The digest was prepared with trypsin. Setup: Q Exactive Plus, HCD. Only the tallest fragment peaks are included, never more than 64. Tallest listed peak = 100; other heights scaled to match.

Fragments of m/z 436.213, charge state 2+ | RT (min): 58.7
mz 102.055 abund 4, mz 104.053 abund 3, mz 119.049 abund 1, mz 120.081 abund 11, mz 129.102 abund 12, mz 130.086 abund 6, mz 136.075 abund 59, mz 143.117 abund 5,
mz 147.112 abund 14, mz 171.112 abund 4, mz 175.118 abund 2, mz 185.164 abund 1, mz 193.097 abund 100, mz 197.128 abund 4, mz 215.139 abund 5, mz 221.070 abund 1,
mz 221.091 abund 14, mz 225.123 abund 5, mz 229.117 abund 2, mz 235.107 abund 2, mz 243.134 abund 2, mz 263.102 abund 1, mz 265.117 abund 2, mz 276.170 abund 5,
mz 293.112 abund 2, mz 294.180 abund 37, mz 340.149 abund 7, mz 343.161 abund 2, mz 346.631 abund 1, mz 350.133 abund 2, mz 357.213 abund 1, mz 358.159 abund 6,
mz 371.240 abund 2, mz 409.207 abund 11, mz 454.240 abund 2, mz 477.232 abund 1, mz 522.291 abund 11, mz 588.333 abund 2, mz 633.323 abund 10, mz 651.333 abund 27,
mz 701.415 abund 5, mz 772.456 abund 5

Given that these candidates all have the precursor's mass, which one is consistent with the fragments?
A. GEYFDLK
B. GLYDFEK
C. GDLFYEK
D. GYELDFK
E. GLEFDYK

D - GYELDFK. Per candidate, the matched b and y ions number 3 for A, 2 for B, 1 for C, 7 for D and 2 for E.

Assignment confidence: 0.99
Interpreted peaks:
ion	m/z
a2	193.097
imm(Y)	136.075
y2	294.180
y5	651.333
b2	221.091
y1	147.112
y1-18	129.102
y4	522.291
imm(F)	120.081
y3	409.207
y5-18	633.323
ELD-18 internal	340.149
ELD internal	358.159
y1-17	130.086
y2-18	276.170
EL-28 internal	215.139
EL-18 internal	225.123
imm(E)	102.055
YE-28 internal	265.117
DF-28 internal	235.107
EL internal	243.134
YE internal	293.112
LD internal	229.117
b3	350.133
DF internal	263.102